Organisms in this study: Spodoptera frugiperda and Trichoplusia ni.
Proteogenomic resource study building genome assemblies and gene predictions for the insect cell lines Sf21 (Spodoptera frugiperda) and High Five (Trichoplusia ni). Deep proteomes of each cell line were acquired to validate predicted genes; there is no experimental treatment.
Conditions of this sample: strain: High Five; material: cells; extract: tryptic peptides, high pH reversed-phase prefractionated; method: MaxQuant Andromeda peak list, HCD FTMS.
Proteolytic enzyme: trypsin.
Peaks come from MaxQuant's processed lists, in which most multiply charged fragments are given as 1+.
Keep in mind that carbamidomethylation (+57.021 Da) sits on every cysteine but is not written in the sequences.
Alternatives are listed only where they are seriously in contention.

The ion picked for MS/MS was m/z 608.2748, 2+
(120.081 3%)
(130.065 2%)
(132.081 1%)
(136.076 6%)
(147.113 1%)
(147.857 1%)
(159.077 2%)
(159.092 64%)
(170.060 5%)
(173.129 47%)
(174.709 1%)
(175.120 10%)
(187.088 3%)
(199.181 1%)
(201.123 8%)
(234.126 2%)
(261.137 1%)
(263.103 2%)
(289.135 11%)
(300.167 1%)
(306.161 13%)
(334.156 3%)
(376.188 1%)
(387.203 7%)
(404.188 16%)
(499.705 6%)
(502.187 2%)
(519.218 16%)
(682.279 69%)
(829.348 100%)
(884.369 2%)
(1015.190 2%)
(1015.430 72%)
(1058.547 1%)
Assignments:
m/z 175.120: y1+
m/z 404.188: y3+
m/z 519.218: y4+
m/z 682.279: y5+
m/z 829.348: y6+
m/z 1015.430: y7+
m/z 201.123: b2+
m/z 387.203: b3+
m/z 502.187: y4-NH3+
m/z 499.705: y7-NH3++
m/z 173.129: a2+
m/z 306.161: int. WF-CO
m/z 334.156: int. WF
m/z 120.081: imm F
m/z 136.076: imm Y
m/z 159.092: imm W
Match: SLWFYDNDR (99%)
Modifications: none; Theoretical neutral mass: 1214.5356 Da; Precursor error: -0.5 ppm; Share of listed intensity explained: 91%; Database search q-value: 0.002; Precursor neutral mass: 1214.535 Da; Residues the ladder does not order: S1-L2, N7-D8